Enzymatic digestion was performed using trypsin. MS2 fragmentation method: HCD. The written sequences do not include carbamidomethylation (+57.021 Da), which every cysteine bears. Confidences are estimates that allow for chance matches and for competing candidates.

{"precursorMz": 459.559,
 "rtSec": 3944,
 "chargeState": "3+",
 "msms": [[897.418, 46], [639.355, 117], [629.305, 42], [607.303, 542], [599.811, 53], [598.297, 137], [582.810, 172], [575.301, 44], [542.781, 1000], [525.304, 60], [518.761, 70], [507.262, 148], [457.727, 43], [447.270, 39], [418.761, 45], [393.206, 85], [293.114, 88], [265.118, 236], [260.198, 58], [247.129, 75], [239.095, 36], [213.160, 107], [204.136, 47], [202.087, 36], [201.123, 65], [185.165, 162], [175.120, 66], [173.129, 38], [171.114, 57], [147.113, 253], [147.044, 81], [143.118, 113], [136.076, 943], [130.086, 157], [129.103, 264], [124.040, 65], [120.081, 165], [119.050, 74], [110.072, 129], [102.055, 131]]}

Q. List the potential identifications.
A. YEAVERYYQR
Confidence in the match: 0.99
Next best: -

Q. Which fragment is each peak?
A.
Imm-E	102.055
Imm-Y	136.076
int. AV-CO	143.118
int. AV	171.114
y1	175.120
a2	265.118
b2	293.114
y5(2+)	393.206
y6(2+)	457.727
y7(2+)	507.262
y8(2+)	542.781
y9-H2O(2+)	598.297
y9(2+)	607.303
y4	629.305
y6-NH3	897.418

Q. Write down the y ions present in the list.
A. y1, y4, y5, y6, y7, y8 and y9.

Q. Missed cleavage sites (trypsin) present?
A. 1 altogether: after R6.